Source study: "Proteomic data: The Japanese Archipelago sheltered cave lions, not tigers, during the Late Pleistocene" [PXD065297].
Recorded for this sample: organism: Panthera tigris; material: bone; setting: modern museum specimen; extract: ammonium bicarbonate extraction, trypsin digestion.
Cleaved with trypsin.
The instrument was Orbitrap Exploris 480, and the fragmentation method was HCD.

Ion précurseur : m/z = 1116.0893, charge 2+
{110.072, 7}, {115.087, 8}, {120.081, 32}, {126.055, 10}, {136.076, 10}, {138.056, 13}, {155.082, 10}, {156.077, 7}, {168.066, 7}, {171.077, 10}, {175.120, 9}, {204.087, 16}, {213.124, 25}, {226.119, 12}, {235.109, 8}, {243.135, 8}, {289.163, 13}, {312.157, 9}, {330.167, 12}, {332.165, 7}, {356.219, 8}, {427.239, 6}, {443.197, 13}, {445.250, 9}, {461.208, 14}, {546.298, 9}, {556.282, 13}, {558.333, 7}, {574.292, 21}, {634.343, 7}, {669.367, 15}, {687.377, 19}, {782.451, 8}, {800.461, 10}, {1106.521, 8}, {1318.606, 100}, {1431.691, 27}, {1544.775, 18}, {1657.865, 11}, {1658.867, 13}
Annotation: 634.343 y6; 1106.521 y10; 1318.606 y12; 1431.691 y13; 1544.775 y14; 1657.865 y15; 243.135 b2; 330.167 b3; 461.208 b4; 574.292 b5; 687.377 b6; 800.461 b7; 312.157 b3-H2O; 443.197 b4-H2O; 556.282 b5-H2O; 669.367 b6-H2O; 782.451 b7-H2O; 546.298 a5; 332.165 int LSM; 445.250 int LSMI; 1658.867 y15 iso1
Putative peptide: ELSMIILLPDDIEDESTGLK
Reliability: probable, 90%
Competing matches: none found
Elemental formula: C97H163N21O36S; Monoisotopic mass: 2230.1290 Da; Error: +15.7 ppm; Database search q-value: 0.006